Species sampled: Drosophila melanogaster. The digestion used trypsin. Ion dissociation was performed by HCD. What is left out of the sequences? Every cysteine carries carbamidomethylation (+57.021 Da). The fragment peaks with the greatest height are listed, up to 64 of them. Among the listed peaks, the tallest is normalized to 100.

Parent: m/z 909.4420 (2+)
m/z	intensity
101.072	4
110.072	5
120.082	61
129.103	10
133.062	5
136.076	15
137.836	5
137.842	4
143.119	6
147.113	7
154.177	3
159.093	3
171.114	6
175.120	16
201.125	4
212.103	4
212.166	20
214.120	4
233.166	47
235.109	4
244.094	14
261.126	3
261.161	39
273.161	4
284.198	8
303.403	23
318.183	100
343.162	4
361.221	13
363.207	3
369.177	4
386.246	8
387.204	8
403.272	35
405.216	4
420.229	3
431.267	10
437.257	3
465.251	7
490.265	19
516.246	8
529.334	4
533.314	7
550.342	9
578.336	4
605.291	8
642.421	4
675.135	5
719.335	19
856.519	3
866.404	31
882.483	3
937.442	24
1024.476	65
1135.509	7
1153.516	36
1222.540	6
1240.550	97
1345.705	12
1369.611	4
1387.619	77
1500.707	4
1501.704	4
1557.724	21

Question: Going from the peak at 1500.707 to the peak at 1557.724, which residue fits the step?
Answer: The separation is 57.017, consistent with glycine (G) at residue mass 57.021.

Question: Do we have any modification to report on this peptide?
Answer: No, nothing to report.

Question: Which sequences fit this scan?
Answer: FLGLFSESAFNDESVR
How sure: 0.99

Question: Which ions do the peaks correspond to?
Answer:
mz,ion
175.120,y_1
361.221,y_3
490.265,y_4
605.291,y_5
719.335,y_6
866.404,y_7
937.442,y_8
1024.476,y_9
1153.516,y_10
1240.550,y_11
1387.619,y_12
1500.707,y_13
1557.724,y_14
261.161,b_2
318.183,b_3
431.267,b_4
578.336,b_5
1135.509,y_10-H2O
1222.540,y_11-H2O
1369.611,y_12-H2O
233.166,a_2
403.272,a_4
550.342,a_5
143.119,int LG-CO
171.114,int LG
235.109,int FS
284.198,int LGL
405.216,int GLFS
120.082,Imm-F
1501.704,y_13 isotope

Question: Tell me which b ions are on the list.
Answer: b2, b3, b4 and b5.

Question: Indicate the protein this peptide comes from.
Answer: Electrogenic aspartate/glutamate antiporter Aralar, mitochondrial (Aralar, Q9VA73), residues 62 to 77; number of other genes with the same peptide: 1.